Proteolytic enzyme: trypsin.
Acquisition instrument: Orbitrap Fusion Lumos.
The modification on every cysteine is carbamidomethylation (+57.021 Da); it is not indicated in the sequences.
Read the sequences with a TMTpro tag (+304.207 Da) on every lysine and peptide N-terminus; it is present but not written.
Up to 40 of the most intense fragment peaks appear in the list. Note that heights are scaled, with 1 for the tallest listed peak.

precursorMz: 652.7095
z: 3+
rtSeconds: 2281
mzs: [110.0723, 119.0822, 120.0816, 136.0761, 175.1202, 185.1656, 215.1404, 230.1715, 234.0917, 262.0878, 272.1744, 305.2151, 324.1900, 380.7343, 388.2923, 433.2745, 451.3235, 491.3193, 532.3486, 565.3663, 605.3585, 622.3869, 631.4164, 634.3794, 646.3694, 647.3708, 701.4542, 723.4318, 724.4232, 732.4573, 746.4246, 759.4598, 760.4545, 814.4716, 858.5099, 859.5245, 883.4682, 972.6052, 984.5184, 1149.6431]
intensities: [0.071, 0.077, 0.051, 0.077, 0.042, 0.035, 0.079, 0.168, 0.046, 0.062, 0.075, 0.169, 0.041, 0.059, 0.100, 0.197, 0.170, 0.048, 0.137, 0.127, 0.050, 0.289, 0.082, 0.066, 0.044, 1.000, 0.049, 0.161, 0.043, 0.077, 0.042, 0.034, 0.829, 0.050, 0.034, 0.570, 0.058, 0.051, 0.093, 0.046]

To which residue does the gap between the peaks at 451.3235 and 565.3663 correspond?
The gap comes to 114.0428. The residue that fits is asparagine (N), residue mass 114.0429.

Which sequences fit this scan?
QVDIVITCTGNK, almost certain, 99%

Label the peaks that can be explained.
647.3708 = b3; 760.4545 = b4; 859.5245 = b5; 622.3869 = y3; 433.2745 = b1; 451.3235 = y1; 305.2151 = cleaved tag; 723.4318 = y4; 532.3486 = b2; 565.3663 = y2; 984.5184 = y6; 215.1404 = internal IT; 732.4573 = a4; 262.0878 = internal TC; 883.4682 = y5; 972.6052 = b6; 605.3585 = y3-NH3; 234.0917 = internal TC-CO; 646.3694 = y9-H2O²⁺